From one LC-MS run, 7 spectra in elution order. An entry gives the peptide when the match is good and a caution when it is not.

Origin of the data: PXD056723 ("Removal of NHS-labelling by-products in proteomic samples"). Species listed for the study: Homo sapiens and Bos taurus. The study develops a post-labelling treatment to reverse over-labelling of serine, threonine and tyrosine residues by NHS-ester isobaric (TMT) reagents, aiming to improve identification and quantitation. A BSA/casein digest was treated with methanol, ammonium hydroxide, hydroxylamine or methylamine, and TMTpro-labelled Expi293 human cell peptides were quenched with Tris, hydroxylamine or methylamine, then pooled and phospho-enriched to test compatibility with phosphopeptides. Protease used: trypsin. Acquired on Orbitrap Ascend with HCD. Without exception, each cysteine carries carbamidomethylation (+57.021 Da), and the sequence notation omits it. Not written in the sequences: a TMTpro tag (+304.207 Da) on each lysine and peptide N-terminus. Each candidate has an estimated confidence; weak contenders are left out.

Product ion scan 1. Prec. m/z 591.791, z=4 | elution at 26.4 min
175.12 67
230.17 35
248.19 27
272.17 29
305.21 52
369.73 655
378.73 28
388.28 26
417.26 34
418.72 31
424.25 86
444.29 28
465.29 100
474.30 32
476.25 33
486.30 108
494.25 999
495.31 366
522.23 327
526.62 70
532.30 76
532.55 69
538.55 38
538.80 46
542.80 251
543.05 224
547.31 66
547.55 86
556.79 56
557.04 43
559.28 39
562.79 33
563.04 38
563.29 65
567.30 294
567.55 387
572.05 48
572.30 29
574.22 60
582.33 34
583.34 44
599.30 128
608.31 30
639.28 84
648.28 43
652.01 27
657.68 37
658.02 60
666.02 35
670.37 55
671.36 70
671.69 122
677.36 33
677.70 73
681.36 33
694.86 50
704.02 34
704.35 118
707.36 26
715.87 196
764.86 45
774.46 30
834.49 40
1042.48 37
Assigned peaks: 369.73 [b4-H3PO4^2]; 567.55 [precursor-H3PO4^4 isotope]; 495.31 [y5^2]; 567.30 [precursor-H3PO4^4]; 715.87 [y9-H3PO4^2]; 486.30 [y5-H2O^2]; 639.28 [b8-H3PO4^2]; 175.12 [y1]; 305.21 [whole tag]; 764.86 [y9^2]; 418.72 [b4^2]
Peptide matches:
- RPPT(+79.97)PCS(+79.97)DPERKR, 90%
Modifications: phosphorylation on T4 and phosphorylation on S7
Backbone bonds with an ion: 3 of 12
Stretches of unproven order: R1-T4, P5-D8, P9-K12

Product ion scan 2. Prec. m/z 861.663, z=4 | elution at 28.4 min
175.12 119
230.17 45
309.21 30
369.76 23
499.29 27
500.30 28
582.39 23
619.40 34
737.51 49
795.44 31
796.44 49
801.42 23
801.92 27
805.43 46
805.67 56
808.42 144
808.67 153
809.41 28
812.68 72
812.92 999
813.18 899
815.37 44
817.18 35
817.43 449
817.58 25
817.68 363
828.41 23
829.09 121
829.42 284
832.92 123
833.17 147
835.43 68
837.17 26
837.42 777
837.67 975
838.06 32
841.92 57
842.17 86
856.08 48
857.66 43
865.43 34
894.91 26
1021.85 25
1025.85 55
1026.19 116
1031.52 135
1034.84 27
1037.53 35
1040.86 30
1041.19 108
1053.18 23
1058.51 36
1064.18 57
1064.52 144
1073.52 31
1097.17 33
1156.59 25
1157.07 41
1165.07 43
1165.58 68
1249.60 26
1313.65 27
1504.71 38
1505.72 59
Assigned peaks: 808.42 [y8]; 175.12 [y1]; 1505.72 [y16 isotope]; 737.51 [b1]; 1504.71 [y16]; 865.43 [y9]; 837.17 [precursor-H3PO4^4]; 1249.60 [y13]
Peptide matches:
- KPS(+79.97)GGSSRGNS(+79.97)RPGTPSAEGGSTSSTLR, 10%
- KPS(+79.97)GGSS(+79.97)RGNSRPGTPSAEGGSTSSTLR, 10%
- KPS(+79.97)GGS(+79.97)SRGNSRPGTPSAEGGSTSSTLR, 10%
- KPSGGS(+79.97)SRGNS(+79.97)RPGTPSAEGGSTSSTLR, 5%

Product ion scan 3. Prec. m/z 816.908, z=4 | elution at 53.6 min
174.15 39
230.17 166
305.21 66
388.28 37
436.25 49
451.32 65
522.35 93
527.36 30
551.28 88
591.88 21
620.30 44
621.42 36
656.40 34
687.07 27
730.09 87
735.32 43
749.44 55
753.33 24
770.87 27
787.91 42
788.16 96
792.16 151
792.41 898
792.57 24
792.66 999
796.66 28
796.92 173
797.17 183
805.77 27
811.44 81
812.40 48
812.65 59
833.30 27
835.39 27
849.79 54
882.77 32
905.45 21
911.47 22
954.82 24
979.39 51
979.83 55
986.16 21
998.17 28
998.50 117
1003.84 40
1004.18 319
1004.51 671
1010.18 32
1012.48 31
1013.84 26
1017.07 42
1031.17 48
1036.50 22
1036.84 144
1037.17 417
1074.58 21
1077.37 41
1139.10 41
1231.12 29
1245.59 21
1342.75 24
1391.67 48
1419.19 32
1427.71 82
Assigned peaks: 792.66 [precursor-H3PO4^4 isotope]; 792.41 [precursor-H3PO4^4]; 522.35 [y2]; 551.28 [b2]; 730.09 [y11^3]; 811.44 [y13^3]; 305.21 [whole tag]; 451.32 [y1]; 812.65 [precursor-NH3^4]; 749.44 [y8^2]; 849.79 [y14^3]; 979.39 [b6-H3PO4]; 436.25 [b1]; 812.40 [precursor-H2O^4]; 620.30 [b3-H3PO4]; 735.32 [b4-H3PO4]; 1077.37 [b6]; 621.42 [y3]; 656.40 [y6^2]; 527.36 [y4^2]; 770.87 [b8-H3PO4^2]; 835.39 [b9-H3PO4^2]; 833.30 [b4]; 687.07 [y10^3]; 591.88 [y5^2]; 905.45 [y15^3]
Peptide matches:
- MDS(+79.97)DEDEKEGEEEKVAK, 99%
Modifications: phosphorylation on S3
Backbone bonds with an ion: 13 of 16
Stretches of unproven order: E5-D6, K8-E9, G10-E11

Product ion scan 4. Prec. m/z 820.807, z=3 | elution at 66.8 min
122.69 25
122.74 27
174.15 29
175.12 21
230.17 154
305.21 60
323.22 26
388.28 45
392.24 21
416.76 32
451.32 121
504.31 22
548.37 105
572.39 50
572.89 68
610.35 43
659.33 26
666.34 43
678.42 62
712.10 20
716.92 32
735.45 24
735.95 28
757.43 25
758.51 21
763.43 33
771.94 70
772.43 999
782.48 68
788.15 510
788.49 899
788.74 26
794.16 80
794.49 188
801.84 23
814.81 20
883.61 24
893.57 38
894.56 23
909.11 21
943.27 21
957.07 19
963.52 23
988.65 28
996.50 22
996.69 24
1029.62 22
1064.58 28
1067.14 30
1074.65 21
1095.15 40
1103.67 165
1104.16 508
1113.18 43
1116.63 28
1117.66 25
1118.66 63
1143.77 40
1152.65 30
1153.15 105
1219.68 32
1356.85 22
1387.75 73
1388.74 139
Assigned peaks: 788.49 [precursor-H3PO4^3 isotope]; 788.15 [precursor-H3PO4^3]; 451.32 [y1]; 572.89 [y4^2 isotope]; 678.42 [y6^2]; 305.21 [whole tag]; 572.39 [y4^2]; 610.35 [b6-H3PO4^2]; 1143.77 [y4]; 893.57 [b3-H3PO4]; 1219.68 [b6-H3PO4]; 735.95 [y7^2 isotope]; 659.33 [b6^2]; 735.45 [y7^2]; 883.61 [y2]; 996.69 [y3]; 504.31 [b4-H3PO4^2]; 392.24 [b1]; 814.81 [precursor-H2O^3]
Peptide matches:
- SKS(+79.97)NPDFLKK, 95%
Modifications: phosphorylation on S3
Backbone bonds with an ion: 7 of 9
Stretches of unproven order: K2-S3, P5-D6

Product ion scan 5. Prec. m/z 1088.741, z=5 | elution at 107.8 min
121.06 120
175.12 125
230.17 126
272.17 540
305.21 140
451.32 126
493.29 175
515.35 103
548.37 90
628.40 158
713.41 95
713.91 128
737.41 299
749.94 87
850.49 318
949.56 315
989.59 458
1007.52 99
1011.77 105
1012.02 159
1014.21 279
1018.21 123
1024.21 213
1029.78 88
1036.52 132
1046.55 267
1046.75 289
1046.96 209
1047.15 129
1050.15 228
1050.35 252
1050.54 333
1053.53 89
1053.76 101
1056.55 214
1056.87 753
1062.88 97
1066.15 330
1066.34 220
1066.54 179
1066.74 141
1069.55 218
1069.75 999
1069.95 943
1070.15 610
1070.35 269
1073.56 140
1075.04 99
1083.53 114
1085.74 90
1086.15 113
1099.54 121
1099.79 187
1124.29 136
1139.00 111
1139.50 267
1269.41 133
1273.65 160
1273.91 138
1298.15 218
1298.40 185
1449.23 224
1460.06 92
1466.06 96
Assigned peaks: 1066.15 [b22^3]; 850.49 [b5]; 949.56 [b6]; 737.41 [b4]; 493.29 [b2]; 628.40 [y5^2]; 305.21 [whole tag]; 451.32 [y1]; 749.94 [y8^2]
Peptide matches:
- STPFIVPS(+79.97)S(+79.97)PTEQEGRQDKPMDTSVLSEEGGEPFQKK, 15%
- STPFIVPSS(+79.97)PTEQEGRQDKPMDTS(+79.97)VLSEEGGEPFQKK, 10%
- STPFIVPSS(+79.97)PTEQEGRQDKPMDTSVLS(+79.97)EEGGEPFQKK, 10%

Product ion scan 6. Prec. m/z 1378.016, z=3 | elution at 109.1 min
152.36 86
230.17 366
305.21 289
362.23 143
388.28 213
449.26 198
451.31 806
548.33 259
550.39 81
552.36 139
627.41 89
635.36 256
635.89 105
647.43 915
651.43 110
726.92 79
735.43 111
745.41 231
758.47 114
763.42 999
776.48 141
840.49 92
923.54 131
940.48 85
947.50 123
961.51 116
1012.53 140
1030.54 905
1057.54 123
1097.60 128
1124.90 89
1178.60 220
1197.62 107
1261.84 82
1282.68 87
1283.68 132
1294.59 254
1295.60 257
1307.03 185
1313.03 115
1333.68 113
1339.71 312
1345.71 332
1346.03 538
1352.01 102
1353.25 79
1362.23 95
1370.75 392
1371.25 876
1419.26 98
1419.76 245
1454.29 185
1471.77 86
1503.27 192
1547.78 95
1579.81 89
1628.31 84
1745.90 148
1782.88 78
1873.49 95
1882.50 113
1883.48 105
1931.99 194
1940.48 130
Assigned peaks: 763.42 [b5]; 647.43 [y3]; 1030.54 [b8-H3PO4]; 1371.25 [y20^2 isotope]; 451.31 [y1]; 1370.75 [y20^2]; 305.21 [whole tag]; 548.33 [b3]; 1295.60 [b10-H3PO4 isotope]; 635.36 [b4]; 1294.59 [b10-H3PO4]; 745.41 [b5-H2O]; 449.26 [b2]; 1745.90 [y13]; 362.23 [b1]; 776.48 [y4]; 1283.68 [y9 isotope]; 923.54 [y5]; 1097.60 [y7]; 947.50 [b7]; 758.47 [y4-H2O]; 735.43 [a5]; 1362.23 [y20-NH3^2]; 627.41 [internal-PPK]; 1282.68 [y9]; 550.39 [y2]
Peptide matches:
- GSVSQPST(+79.97)PS(+79.97)PPKPTGIFQTSANSSFEPVK, 95%
Modifications: phosphorylation on T8 and phosphorylation on S10
Backbone bonds with an ion: 15 of 29
Stretches of unproven order: P6-S7, T8-S10, P11-I17, F18-S21, A22-N23

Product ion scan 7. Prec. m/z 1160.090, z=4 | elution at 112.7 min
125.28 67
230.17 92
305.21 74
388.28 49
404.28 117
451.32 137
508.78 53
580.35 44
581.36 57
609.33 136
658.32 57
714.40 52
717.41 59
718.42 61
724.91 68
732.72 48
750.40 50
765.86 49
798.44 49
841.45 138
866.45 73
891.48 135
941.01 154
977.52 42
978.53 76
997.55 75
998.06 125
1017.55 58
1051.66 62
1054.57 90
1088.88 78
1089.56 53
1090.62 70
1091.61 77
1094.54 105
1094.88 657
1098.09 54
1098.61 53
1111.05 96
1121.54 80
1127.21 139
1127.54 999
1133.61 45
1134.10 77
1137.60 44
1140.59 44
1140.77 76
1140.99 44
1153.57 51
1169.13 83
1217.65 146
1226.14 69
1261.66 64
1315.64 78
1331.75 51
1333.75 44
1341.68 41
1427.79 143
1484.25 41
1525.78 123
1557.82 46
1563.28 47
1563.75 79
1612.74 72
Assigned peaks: 941.01 [b14^2]; 1217.65 [y8-H3PO4]; 1427.79 [y10-H3PO4]; 609.33 [y8-H3PO4^2]; 891.48 [b13^2]; 998.06 [b15^2 isotope]; 1525.78 [y10]; 404.28 [b1]; 1054.57 [b16^2]; 1169.13 [b19^2]; 1315.64 [y8]; 997.55 [b15^2]; 305.21 [whole tag]; 1226.14 [b20^2]; 724.91 [b10^2]; 1261.66 [b21^2]; 1051.66 [b5]; 658.32 [y8^2]; 1098.09 [b17^2]; 1089.56 [b17-NH3^2]; 714.40 [y10-H3PO4^2]; 798.44 [b11^2]; 1133.61 [b18^2]
Peptide matches:
- VGGTKPAGGDFGEVLNSAANASATTTEPLPEKTQES(+79.97)L, 65%
- VGGTKPAGGDFGEVLNSAANASATTTEPLPEKT(+79.97)QESL, 20%